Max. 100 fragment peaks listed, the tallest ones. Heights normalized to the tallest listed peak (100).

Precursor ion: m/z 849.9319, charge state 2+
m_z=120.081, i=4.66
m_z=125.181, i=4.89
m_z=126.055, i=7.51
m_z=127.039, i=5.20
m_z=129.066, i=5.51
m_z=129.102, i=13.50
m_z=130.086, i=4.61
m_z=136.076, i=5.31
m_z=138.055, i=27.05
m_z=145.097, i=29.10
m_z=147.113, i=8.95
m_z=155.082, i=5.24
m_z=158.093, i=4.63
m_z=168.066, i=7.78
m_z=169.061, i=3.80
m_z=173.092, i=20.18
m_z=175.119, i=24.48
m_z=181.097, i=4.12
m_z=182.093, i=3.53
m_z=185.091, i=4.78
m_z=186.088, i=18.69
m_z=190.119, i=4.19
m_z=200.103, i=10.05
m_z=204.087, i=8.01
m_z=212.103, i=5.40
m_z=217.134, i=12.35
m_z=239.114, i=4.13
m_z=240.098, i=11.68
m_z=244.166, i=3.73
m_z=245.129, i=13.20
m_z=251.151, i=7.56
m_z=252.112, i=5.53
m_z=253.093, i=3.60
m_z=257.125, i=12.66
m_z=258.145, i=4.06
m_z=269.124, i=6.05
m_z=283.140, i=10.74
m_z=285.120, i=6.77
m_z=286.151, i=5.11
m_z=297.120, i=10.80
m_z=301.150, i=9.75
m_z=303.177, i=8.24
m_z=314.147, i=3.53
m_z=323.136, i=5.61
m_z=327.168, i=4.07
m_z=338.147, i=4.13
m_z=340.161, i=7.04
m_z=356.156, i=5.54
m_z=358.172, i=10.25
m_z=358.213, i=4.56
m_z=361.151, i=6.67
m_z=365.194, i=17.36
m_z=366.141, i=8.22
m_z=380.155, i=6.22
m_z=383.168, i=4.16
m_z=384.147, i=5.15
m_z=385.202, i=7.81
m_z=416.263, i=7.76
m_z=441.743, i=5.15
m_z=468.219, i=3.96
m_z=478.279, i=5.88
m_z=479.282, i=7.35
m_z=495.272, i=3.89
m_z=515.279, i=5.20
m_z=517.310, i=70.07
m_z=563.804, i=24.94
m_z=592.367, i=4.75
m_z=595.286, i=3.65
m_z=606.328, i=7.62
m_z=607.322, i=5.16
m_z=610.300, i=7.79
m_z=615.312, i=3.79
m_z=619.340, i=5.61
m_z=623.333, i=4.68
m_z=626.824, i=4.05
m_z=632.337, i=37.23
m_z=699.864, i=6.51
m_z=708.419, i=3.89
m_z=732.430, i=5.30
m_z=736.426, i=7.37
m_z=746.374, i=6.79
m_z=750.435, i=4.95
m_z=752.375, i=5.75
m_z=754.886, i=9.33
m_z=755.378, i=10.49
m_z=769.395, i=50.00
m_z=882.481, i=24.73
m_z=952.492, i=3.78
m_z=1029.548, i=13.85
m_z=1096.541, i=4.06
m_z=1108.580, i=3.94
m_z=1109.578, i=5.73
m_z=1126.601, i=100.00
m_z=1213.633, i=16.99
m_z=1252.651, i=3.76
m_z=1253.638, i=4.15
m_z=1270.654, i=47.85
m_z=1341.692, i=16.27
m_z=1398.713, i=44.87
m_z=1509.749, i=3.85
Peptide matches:
* TAQGAGSPFLHDTLQR (confident)
Chemical formula: C73H115N23O24
Bonds covered: 14 of 15
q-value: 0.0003
Precursor neutral mass: 1697.849 Da
Residues the ladder does not order: T1-A2
What each peak is:
175.12: y1
303.18: y2
416.26: y3
517.31: y4
632.34: y5
769.40: y6
882.48: y7
1029.55: y8
515.28: y8++
1126.60: y9
563.80: y9++
1213.63: y10
607.32: y10++
1270.65: y11
1341.69: y12
1398.71: y13
699.86: y13++
173.09: b2
301.15: b3
358.17: b4
158.09: y1-NH3
286.15: y2-NH3
615.31: y5-NH3
752.38: y6-NH3
1109.58: y9-NH3
1252.65: y11-H2O
1253.64: y11-NH3
626.82: y11-H2O++
1509.75: y14-NH3
754.89: y14-H2O++
755.38: y14-NH3++
155.08: b2-H2O
283.14: b3-H2O
340.16: b4-H2O
468.22: b6-H2O
145.10: a2
129.07: int GA
185.09: int SP
186.09: int QG
200.10: int AQ
217.13: int PF-CO
245.13: int PF
251.15: int LH
253.09: int HD
257.13: int AQG
314.15: int QGAG
358.21: int PFL
495.27: int PFLH
610.30: int PFLHD
120.08: immonium F

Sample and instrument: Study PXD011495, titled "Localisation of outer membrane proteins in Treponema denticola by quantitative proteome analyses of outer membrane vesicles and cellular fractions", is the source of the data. The sample derives from Treponema denticola ATCC 35405. The sample: strain: ATCC 35405. Enzyme used for proteolysis: trypsin. MS2 spectra: HCD, acquired on Q Exactive.